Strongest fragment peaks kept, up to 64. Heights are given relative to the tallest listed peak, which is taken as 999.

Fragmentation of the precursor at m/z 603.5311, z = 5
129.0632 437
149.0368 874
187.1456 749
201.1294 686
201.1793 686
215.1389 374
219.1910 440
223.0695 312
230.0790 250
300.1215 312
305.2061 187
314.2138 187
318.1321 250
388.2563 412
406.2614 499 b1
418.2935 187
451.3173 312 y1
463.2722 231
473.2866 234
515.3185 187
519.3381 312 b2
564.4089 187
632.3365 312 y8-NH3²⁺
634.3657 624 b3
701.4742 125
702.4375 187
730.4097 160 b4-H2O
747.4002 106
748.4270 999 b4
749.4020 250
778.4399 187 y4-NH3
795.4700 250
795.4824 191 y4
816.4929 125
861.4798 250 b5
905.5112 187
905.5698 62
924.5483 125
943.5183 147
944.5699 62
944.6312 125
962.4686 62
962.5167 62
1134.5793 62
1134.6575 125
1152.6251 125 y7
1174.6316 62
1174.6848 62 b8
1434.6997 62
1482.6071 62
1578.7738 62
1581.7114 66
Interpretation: (itraq8)-TLDNLTIVTTDLEQEVEGMRK(itraq8)
Probability: 0.90
Mods: an iTRAQ 8-plex tag on the N-terminus and an iTRAQ 8-plex tag on K21
Elemental formula: C115[13C]14H221N33[15N]2O44S
Error: -2.4 ppm
Intensity explained: 30%
Backbone bonds with an ion: 9 of 20
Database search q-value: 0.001
Protein: Keratin, type I cytoskeletal 23 (KRT23, Q9C075)
Location: 181-201
Protein's organism: Homo sapiens

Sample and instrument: In terms of species, the sample is from Homo sapiens. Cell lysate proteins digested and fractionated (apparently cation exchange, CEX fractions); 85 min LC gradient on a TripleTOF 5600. Conditions of this sample: strain: Calu-3; material: cells. Digested with trypsin. Source instrument: TripleTOF 5600.